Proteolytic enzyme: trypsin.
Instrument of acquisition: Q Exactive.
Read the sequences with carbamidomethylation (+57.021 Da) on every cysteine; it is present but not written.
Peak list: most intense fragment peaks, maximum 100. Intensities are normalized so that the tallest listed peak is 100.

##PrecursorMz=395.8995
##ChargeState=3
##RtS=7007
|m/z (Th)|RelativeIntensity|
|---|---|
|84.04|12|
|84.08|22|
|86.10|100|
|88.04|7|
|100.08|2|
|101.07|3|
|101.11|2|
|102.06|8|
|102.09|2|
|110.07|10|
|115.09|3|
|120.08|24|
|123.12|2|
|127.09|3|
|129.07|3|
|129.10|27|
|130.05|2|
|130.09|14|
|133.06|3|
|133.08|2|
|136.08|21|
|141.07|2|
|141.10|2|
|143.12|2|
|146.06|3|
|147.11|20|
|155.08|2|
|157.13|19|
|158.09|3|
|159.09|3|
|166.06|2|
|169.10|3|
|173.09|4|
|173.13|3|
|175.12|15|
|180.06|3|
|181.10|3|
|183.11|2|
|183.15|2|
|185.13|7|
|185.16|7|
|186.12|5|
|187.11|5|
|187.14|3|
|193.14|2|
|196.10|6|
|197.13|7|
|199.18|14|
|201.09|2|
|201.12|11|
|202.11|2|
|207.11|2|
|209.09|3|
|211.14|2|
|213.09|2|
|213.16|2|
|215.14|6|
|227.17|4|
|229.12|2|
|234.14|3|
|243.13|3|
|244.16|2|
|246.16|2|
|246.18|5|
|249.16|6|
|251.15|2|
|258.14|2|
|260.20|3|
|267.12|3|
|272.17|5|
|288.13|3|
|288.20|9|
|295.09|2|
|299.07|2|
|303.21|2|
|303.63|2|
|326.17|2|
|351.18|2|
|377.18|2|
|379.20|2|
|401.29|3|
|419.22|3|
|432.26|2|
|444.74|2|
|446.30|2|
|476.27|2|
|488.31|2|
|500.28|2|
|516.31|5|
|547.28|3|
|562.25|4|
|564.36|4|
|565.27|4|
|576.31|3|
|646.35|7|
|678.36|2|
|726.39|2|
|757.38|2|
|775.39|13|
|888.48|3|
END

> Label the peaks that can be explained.
147.11 y_1 +K, 432.26 y_3 +RE, 547.28 y_4 +D, 646.35 y_5 +V, 775.39 y_6 +E, 888.48 y_7 +I, 444.74 y_7++, 227.17 b_2 +IL, 129.10 y_1-H2O, 130.09 y_1-NH3, 258.14 y_2-H2O, 757.38 y_6-H2O, 379.20 y_6-H2O++, 199.18 a_2, 84.04 immonium E-H2O, 84.08 immonium K-NH3, 86.10 immonium L/I, 88.04 immonium D, 101.11 immonium K, 102.06 immonium E

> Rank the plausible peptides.
  ILAIEVDREK - 0.99

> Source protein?
Translin (tsn, Q4V9N1), residues 122 to 131.